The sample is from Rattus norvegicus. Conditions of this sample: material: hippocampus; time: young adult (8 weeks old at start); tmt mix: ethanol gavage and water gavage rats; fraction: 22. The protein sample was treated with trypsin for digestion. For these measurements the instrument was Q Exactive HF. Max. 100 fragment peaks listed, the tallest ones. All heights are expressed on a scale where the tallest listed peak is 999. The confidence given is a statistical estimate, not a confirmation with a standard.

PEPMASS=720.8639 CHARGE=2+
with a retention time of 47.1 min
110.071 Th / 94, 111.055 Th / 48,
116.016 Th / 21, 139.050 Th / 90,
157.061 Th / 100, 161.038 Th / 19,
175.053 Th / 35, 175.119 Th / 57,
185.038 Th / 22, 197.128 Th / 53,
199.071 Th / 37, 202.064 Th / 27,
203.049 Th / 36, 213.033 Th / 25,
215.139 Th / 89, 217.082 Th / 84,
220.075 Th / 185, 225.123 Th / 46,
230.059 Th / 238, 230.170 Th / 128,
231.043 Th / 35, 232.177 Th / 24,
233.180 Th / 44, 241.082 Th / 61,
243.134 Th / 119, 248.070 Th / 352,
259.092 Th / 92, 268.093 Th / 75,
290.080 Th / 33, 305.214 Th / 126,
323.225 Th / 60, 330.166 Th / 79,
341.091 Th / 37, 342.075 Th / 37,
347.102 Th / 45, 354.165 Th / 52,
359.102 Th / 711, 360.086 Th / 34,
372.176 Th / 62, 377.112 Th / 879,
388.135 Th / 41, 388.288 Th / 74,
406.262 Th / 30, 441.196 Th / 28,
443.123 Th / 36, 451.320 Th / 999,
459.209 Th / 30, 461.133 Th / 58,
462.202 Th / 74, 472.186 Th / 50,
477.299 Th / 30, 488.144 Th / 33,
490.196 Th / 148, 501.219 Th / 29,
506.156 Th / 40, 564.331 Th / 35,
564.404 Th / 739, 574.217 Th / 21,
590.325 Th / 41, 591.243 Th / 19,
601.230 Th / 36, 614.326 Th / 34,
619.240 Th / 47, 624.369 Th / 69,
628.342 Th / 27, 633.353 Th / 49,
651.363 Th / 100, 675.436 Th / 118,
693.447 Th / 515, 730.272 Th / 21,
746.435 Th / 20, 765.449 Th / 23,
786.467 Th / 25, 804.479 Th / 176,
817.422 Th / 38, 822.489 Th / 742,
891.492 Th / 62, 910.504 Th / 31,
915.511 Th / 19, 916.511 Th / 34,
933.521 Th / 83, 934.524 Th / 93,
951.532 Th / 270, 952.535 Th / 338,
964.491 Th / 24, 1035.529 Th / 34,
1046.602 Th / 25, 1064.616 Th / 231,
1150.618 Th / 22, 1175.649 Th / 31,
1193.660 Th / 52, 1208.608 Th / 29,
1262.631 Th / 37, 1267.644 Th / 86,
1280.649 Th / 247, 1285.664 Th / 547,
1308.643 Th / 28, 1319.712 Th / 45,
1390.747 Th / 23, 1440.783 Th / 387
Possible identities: {"C(cam)SELEEELK(tmtpro)": "99%"}
PTMs: carbamidomethylation on C1 and a TMTpro tag on K9; Chemical formula: C54[13C]7H102N12[15N]2O23S; Error: -0.4 ppm; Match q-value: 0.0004; Observed mass: 1439.713 Da; Residues the ladder does not order: C1-S2
Explained peaks:
199.071 internal-SE-H2O
215.139 internal-EL-CO
217.082 internal-SE
220.075 a2
225.123 internal-EL-H2O
230.059 b2-H2O
241.082 internal-EE-H2O
243.134 internal-EL
248.070 b2
259.092 internal-EE
305.214 intact tag
330.166 internal-SEL
354.165 internal-ELE-H2O
359.102 b3-H2O
372.176 internal-ELE
377.112 b3
388.135 internal-EEE
451.320 y1
459.209 internal-SELE
462.202 a4
472.186 b4-H2O
490.196 b4
501.219 internal-ELEE
564.404 y2
591.243 a5
601.230 b5-H2O
619.240 b5
675.436 y3-H2O
693.447 y3
730.272 b6-H2O
804.479 y4-H2O
822.489 y4
933.521 y5-H2O
934.524 y5-H2O M+1
951.532 y5
1046.602 y6-H2O
1064.616 y6
1175.649 y7-H2O
1193.660 y7